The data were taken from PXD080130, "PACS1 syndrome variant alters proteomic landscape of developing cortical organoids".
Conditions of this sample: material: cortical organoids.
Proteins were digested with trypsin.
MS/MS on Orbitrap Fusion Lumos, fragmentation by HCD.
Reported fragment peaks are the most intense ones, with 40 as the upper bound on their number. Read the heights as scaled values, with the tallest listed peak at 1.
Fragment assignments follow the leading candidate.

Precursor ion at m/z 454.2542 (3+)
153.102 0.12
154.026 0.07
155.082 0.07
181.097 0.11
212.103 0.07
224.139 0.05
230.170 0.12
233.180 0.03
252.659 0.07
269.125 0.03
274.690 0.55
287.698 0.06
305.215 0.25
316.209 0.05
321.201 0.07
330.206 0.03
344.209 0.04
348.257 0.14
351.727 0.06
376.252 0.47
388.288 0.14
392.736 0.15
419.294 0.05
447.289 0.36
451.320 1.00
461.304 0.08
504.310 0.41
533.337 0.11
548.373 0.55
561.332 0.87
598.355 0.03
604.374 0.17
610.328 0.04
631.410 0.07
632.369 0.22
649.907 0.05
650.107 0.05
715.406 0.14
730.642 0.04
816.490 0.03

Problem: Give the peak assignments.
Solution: y1 = 451.320; y2 = 548.373; y2++ = 274.690; b1 = 376.252; b2 = 447.289; b3 = 504.310; b4 = 561.332; b5 = 632.369; y3-H3PO4 = 631.410; y3-H3PO4++ = 316.209; y4-H3PO4++ = 351.727; y6-H3PO4 = 816.490; b6-H3PO4 = 715.406; a1 = 348.257; a2 = 419.294; a4 = 533.337; a5 = 604.374; intact tag = 305.215

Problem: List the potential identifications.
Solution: (tmtpro)-AAGGAT(ph)PK(tmtpro) 99%

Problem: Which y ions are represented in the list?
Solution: y1 and y2.

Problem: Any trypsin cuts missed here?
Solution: There are none.